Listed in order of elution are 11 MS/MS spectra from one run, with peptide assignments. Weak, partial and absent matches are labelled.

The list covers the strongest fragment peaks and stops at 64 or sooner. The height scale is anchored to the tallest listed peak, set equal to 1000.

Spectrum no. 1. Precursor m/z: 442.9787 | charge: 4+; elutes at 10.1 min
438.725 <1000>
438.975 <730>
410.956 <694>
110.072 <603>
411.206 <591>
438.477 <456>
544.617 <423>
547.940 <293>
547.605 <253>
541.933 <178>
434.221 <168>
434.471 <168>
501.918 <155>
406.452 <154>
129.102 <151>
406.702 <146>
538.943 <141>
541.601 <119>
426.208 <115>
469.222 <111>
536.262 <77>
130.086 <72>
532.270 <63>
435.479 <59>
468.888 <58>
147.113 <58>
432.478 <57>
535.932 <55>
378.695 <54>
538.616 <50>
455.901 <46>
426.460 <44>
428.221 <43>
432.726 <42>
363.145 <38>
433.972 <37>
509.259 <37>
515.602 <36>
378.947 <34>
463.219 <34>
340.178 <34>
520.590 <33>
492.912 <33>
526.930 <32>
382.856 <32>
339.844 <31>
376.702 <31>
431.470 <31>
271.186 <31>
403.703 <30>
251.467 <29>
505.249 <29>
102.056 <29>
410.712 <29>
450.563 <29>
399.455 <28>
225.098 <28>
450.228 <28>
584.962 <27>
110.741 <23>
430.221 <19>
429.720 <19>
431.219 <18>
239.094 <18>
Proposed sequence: HSQSRRPSSWRQEK (0.80)
Peaks accounted for: {"147.113": "y1", "509.259": "y8++", "339.844": "y8+++", "515.602": "y12+++", "544.617": "y13+++", "225.098": "b2", "376.702": "b6++", "251.467": "b6+++", "455.901": "b11+++", "541.601": "b13+++", "129.102": "y1-H2O", "130.086": "y1-NH3", "438.477": "p-H2O++++", "438.725": "p-NH3++++", "428.221": "internal RPSS", "430.221": "internal SWR", "102.056": "E immonium", "110.072": "H immonium", "340.178": "y8+++ iso1", "438.975": "p-NH3++++ iso1", "541.933": "b13+++ iso1"}

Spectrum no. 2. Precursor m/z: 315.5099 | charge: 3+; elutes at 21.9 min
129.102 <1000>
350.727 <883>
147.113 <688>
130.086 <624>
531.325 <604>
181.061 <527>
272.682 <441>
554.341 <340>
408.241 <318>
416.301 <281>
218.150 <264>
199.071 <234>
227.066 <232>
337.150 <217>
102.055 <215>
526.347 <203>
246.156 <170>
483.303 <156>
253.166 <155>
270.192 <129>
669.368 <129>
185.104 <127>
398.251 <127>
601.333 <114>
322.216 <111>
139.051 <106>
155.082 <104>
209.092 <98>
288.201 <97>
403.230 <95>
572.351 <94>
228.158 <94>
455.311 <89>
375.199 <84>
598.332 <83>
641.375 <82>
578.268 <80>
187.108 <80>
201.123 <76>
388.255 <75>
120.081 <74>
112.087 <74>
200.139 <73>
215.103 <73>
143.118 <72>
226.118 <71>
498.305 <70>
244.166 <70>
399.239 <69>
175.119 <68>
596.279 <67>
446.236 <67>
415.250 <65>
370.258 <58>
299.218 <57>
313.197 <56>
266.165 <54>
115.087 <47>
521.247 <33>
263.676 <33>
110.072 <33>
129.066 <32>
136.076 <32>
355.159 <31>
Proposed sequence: EDGVRGLAK (0.99)
Formula: C39H69N13O14
Matched intensity: 49%
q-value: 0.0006
Protein match: Solute carrier family 25 member 3 (Slc25a3, Q8VEM8)
Order taken from the database: G6-L7
Peaks accounted for: {"147.113": "y1", "218.150": "y2", "388.255": "y4", "272.682": "y5++", "322.216": "y6++", "350.727": "y7++", "408.241": "y8++", "129.102": "y1-H2O", "130.086": "y1-NH3", "200.139": "y2-H2O", "201.123": "y2-NH3", "399.239": "y8-H2O++", "227.066": "b2-H2O", "596.279": "b6-H2O", "102.055": "a1", "313.197": "internal GVR", "398.251": "internal RGLA", "112.087": "R-NH3 immonium"}

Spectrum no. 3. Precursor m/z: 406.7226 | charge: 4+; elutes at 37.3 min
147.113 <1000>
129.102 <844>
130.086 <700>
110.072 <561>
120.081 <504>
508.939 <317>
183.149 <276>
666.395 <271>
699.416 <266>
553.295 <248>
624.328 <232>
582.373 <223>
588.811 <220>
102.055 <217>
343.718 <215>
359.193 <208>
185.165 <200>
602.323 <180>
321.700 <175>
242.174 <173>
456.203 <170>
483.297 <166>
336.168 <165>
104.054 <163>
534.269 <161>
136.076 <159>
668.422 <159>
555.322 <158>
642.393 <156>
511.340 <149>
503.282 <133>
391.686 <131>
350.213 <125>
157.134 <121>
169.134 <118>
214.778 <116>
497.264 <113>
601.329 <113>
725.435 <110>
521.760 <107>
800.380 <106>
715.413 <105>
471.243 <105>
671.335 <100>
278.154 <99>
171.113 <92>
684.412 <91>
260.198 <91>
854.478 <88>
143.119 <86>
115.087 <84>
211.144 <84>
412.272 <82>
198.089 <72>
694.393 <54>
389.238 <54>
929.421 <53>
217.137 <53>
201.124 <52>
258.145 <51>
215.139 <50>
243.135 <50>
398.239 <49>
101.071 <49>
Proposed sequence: VIRAAALEEHNAAMK (0.99)
Formula: C69H118N22O21S
Matched intensity: 49%
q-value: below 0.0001
Protein match: Hamartin (Tsc1, Q9EP53)
Order taken from the database: R3-A5, N11-A13
Peaks accounted for: {"147.113": "y1", "278.154": "y2", "534.269": "y5", "671.335": "y6", "336.168": "y6++", "800.380": "y7", "929.421": "y8", "521.760": "y9++", "471.243": "y13+++", "508.939": "y14+++", "511.340": "b5", "582.373": "b6", "129.102": "y1-H2O", "130.086": "y1-NH3", "391.686": "y7-H2O++", "456.203": "y8-H2O++", "185.165": "a2", "412.272": "internal IRAA", "102.055": "E immonium", "104.054": "M immonium", "110.072": "H immonium"}

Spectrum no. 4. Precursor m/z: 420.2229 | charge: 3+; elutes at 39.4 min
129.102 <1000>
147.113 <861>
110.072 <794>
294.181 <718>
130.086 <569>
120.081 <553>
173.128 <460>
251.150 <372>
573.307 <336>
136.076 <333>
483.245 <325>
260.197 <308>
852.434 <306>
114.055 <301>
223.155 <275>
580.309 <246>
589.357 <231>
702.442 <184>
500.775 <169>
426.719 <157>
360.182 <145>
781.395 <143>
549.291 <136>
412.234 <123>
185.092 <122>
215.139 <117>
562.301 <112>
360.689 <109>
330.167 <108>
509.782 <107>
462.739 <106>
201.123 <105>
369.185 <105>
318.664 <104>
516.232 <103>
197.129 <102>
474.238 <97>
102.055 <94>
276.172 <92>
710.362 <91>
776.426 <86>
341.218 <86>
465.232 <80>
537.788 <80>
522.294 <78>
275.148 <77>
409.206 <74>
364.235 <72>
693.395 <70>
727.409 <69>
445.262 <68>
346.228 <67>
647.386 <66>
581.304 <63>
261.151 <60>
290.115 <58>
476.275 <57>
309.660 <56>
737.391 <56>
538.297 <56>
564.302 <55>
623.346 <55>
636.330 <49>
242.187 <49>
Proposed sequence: (ac)-AAARHSTLDFK (0.99)
Formula: C55H87N17O17
Matched intensity: 59%
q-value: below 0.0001
Protein match: Spermine synthase (Sms, P97355)
Order taken from the database: A3-R4
Peaks accounted for: {"147.113": "y1", "294.181": "y2", "409.206": "y3", "522.294": "y4", "623.346": "y5", "710.362": "y6", "537.788": "y9++", "573.307": "y10++", "114.055": "b1", "185.092": "b2", "412.234": "b4", "549.291": "b5", "275.148": "b5++", "636.330": "b6", "318.664": "b6++", "369.185": "b7++", "483.245": "b9++", "129.102": "y1-H2O", "130.086": "y1-NH3", "276.172": "y2-H2O", "564.302": "y10-H2O++", "309.660": "b6-H2O++", "360.182": "b7-H2O++", "474.238": "b9-H2O++", "197.129": "internal TL-H2O", "215.139": "internal TL", "330.167": "internal TLD", "110.072": "H immonium", "120.081": "F immonium"}

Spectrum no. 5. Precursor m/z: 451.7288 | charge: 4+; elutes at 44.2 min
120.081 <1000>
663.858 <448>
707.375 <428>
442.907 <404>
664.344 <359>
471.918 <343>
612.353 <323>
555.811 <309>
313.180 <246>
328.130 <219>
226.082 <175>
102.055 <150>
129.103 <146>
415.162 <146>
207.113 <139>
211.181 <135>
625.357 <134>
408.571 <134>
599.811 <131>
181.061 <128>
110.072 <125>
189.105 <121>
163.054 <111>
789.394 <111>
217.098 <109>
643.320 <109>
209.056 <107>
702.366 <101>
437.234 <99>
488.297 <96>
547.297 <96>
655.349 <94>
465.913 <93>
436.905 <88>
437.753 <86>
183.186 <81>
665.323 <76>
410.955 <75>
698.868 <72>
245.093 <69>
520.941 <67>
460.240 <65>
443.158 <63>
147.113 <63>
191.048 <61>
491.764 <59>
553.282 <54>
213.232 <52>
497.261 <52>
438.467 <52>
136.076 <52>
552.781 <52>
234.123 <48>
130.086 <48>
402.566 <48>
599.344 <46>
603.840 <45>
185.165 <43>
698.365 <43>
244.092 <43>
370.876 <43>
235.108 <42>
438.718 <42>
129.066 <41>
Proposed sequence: ENFSCLTRLDHNRAK (0.99)
Formula: C75H122N26O24S
Matched intensity: 64%
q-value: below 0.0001
Protein match: Malate dehydrogenase, cytoplasmic (Mdh1, P14152)
Order taken from the database: E1-N2, T7-D10, N12-A14
Peaks accounted for: {"147.113": "y1", "488.297": "y4", "625.357": "y5", "313.180": "y5++", "555.811": "y9++", "370.876": "y9+++", "612.353": "y10++", "408.571": "y10+++", "663.858": "y11++", "442.907": "y11+++", "707.375": "y12++", "471.918": "y12+++", "520.941": "y13+++", "244.092": "b2", "129.103": "y1-H2O", "130.086": "y1-NH3", "547.297": "y9-NH3++", "603.840": "y10-NH3++", "655.349": "y11-NH3++", "698.365": "y12-H2O++", "698.868": "y12-NH3++", "226.082": "b2-H2O", "102.055": "a1", "163.054": "internal SC-CO", "191.048": "internal SC", "207.113": "internal FS-CO", "217.098": "internal FS-H2O", "235.108": "internal FS", "110.072": "H immonium", "120.081": "F immonium"}

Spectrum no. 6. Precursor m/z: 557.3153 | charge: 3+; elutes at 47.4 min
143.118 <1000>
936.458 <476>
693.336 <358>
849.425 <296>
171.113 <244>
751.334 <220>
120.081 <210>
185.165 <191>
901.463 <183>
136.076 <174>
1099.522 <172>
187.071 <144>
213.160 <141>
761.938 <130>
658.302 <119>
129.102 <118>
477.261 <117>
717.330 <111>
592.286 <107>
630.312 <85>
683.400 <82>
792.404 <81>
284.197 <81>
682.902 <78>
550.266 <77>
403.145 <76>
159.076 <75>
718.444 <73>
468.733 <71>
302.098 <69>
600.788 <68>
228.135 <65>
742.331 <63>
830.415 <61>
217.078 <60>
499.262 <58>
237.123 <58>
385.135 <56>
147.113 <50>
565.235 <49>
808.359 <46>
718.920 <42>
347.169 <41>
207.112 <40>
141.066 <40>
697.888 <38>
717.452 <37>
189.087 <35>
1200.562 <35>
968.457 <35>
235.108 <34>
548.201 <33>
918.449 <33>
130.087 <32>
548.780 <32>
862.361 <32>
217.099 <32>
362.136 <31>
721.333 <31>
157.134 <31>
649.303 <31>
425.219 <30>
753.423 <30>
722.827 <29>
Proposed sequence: FSAPRHGSLGFLPRK (0.90)
Formula: C77H120N24O18
Matched intensity: 23%
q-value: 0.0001
Protein match: Large ribosomal subunit protein uL3 (Rpl3, P27659)
Order taken from the database: P4-L9, G10-R14
Peaks accounted for: {"147.113": "y1", "717.452": "y6", "682.902": "y12++", "761.938": "y14++", "235.108": "b2", "477.261": "b9++", "129.102": "y1-H2O", "130.087": "y1-NH3", "217.099": "b2-H2O", "936.458": "b9-NH3", "468.733": "b9-NH3++", "753.423": "b14-H2O++", "207.112": "a2", "120.081": "F immonium", "683.400": "y12++ iso1"}

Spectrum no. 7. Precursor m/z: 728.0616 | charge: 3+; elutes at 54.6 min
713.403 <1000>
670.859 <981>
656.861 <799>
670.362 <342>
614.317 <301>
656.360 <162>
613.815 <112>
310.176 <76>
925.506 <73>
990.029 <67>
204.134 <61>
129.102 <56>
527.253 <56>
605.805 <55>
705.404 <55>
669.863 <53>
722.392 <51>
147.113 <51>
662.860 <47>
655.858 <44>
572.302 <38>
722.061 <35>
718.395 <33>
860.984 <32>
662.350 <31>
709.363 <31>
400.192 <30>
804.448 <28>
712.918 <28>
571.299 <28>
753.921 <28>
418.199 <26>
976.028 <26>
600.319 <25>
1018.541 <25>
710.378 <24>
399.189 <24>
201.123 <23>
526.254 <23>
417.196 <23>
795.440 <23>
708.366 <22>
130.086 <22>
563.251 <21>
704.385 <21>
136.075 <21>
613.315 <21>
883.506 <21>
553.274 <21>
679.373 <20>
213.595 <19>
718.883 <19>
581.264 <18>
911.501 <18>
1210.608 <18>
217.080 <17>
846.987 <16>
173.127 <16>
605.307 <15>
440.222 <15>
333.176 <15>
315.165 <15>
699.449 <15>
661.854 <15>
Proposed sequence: GRLSLHRTPAGNFVTLEEGK (0.90)
Formula: C95H156N30O29
Matched intensity: 12%
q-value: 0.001
Protein match: Nicotinamide phosphoribosyltransferase (Nampt, Q99KQ4)
Order taken from the database: G1-F13
Peaks accounted for: {"147.113": "y1", "204.134": "y2", "333.176": "y3", "704.385": "b13++", "753.921": "b14++", "804.448": "b15++", "860.984": "b16++", "925.506": "b17++", "990.029": "b18++", "1018.541": "b19++", "129.102": "y1-H2O", "130.086": "y1-NH3", "315.165": "y3-H2O", "976.028": "y18-H2O++", "795.440": "b15-H2O++", "722.061": "p-H2O+++", "722.392": "p-NH3+++"}

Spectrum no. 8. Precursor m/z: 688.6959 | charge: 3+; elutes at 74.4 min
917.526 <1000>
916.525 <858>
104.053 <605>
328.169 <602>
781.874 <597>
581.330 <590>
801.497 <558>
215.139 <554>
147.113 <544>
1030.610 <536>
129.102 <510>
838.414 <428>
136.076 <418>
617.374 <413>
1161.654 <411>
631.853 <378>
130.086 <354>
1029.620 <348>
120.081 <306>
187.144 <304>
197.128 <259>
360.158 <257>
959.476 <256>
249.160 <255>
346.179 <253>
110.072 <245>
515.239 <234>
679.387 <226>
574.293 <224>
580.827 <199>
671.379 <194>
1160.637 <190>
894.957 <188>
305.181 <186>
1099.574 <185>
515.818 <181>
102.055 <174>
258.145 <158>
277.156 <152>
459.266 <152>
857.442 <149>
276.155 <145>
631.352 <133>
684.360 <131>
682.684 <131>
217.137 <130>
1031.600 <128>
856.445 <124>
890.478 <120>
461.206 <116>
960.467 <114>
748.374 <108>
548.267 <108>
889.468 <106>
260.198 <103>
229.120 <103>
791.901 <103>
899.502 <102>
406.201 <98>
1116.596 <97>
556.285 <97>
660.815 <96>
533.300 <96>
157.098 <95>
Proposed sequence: MRRDQLNDQYLELLEK (0.90)
Formula: C88H146N26O29S
Matched intensity: 28%
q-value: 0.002
Protein match: Coiled-coil domain-containing protein 93 (Ccdc93, Q7TQK5)
Order taken from the database: M1-Y10, L11-E12
Peaks accounted for: {"147.113": "y1", "276.155": "y2", "660.815": "b10++", "781.874": "b12++", "838.414": "b13++", "894.957": "b14++", "959.476": "b15++", "129.102": "y1-H2O", "130.086": "y1-NH3", "258.145": "y2-H2O", "890.478": "y7-NH3", "682.684": "p-H2O+++", "406.201": "internal YLE", "102.055": "E immonium", "104.053": "M immonium", "136.076": "Y immonium"}
Further peaks fit a co-eluting peptide: LTMLDIASNRIK [z=2] - b2 215.139, y2 260.198, b3 346.179, b4 459.266, b5 574.293, y5 617.374, y7 801.497, y8 916.525

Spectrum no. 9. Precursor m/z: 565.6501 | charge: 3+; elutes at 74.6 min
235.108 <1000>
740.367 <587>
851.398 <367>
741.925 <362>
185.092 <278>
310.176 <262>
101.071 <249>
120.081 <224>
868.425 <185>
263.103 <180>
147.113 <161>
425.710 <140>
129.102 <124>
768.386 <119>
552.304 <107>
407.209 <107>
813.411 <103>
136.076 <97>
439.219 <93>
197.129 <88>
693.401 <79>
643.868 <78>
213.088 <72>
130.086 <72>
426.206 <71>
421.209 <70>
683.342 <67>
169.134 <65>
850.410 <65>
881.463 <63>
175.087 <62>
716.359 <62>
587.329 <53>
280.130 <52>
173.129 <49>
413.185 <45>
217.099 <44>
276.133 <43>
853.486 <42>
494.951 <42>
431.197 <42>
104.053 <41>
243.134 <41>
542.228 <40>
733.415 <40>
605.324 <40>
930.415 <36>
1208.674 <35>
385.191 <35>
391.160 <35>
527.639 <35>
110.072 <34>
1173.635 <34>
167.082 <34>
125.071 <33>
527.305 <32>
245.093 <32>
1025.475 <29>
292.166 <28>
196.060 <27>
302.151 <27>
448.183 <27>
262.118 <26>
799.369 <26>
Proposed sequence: DPPVLPRIQEQFQK (0.90)
Formula: C77H123N21O22
Matched intensity: 28%
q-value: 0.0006
Protein match: NudC domain-containing protein 3 (Nudcd3, Q8R1N4)
Order taken from the database: P6-Q13
Peaks accounted for: {"147.113": "y1", "1173.635": "y9", "587.329": "y9++", "643.868": "y10++", "693.401": "y11++", "741.925": "y12++", "494.951": "y12+++", "527.305": "y13+++", "213.088": "b2", "129.102": "y1-H2O", "130.086": "y1-NH3", "733.415": "y12-NH3++", "185.092": "a2", "101.071": "Q immonium", "120.081": "F immonium", "527.639": "y13+++ iso1"}
Further peaks fit a co-eluting peptide: DFQGMLEYK [z=2] - b2 263.103, y2 310.176, b3 391.160, y3 439.219, b4 448.183, y4 552.304, y5 683.342, y6 740.367, y7 868.425

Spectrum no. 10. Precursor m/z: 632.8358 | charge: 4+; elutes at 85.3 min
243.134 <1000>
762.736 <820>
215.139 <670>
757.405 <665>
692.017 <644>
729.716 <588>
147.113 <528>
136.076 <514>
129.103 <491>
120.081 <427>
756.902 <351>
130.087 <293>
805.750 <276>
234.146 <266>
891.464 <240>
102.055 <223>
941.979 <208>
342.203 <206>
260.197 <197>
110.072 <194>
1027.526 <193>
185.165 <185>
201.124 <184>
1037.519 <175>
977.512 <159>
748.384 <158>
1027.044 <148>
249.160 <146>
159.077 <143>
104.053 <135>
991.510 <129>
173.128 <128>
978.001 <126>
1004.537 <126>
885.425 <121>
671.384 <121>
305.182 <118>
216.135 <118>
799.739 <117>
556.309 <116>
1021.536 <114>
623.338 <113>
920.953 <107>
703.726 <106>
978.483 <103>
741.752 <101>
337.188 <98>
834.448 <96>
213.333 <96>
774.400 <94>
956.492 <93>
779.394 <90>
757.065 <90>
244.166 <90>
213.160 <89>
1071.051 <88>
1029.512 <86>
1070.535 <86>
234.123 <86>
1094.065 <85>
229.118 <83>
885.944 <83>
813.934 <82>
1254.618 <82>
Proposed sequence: IEVLYEDEGFRSRQFAALVASK (0.90)
Formula: C114H178N30O35
Matched intensity: 61%
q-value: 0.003
Protein match: 26S proteasome non-ATPase regulatory subunit 1 (Psmd1, Q3TXS7)
Order taken from the database: Y5-E6, E8-V19
Peaks accounted for: {"147.113": "y1", "234.146": "y2", "305.182": "y3", "556.309": "y15+++", "891.464": "y16++", "1037.519": "y18++", "692.017": "y18+++", "1094.065": "y19++", "729.716": "y19+++", "762.736": "y20+++", "805.750": "y21+++", "243.134": "b2", "342.203": "b3", "129.103": "y1-H2O", "130.087": "y1-NH3", "216.135": "y2-H2O", "215.139": "a2", "159.077": "internal AS", "185.165": "internal VL-CO", "201.124": "internal EV-CO", "213.160": "internal VL", "229.118": "internal EV", "102.055": "E immonium", "120.081": "F immonium", "136.076": "Y immonium"}

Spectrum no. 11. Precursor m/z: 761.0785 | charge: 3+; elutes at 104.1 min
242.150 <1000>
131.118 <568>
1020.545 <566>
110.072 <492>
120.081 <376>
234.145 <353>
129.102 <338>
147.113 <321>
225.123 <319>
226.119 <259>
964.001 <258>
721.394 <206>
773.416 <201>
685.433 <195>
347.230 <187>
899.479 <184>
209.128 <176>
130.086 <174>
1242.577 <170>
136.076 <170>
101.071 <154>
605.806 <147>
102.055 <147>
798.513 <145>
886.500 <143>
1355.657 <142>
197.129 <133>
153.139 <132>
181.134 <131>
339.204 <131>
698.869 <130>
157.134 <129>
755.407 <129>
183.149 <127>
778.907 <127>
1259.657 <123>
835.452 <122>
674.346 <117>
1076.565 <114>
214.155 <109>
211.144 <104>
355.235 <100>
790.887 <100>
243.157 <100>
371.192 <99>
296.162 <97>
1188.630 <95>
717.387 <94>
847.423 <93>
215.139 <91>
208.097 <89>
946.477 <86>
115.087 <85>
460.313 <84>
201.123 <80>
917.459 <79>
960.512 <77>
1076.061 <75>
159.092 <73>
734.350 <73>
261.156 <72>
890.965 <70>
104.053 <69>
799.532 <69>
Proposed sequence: LQLEQLDERWGDLPQIISK (0.99)
Formula: C102H165N27O32
Matched intensity: 55%
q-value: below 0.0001
Protein match: Nesprin-1 (Syne1, Q6ZWR6)
Order taken from the database: L1-Q2, E8-D12, L13-Q15
Peaks accounted for: {"147.113": "y1", "234.145": "y2", "347.230": "y3", "460.313": "y4", "798.513": "y7", "721.394": "y12++", "778.907": "y13++", "835.452": "y14++", "899.479": "y15++", "964.001": "y16++", "1020.545": "y17++", "242.150": "b2", "355.235": "b3", "129.102": "y1-H2O", "130.086": "y1-NH3", "890.965": "y15-NH3++", "1076.061": "y18-NH3++", "225.123": "b2-NH3", "214.155": "a2", "755.407": "p-NH3+++", "183.149": "internal LP-CO", "201.123": "internal IS", "211.144": "internal LP", "226.119": "internal PQ", "339.204": "internal LPQ", "371.192": "internal QLE", "101.071": "Q immonium", "102.055": "E immonium", "159.092": "W immonium", "1076.565": "y18-NH3++ iso1"}

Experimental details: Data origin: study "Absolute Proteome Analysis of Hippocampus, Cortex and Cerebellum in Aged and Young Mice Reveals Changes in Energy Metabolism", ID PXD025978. Organism(s): Mus musculus. Sample details: strain: C57BL/10J; extract: SDS lysate, MED FASP LysC and trypsin digest. The peptides come from proteins digested with trypsin. Tandem mass spectra were obtained on Q Exactive HF by means of HCD fragmentation.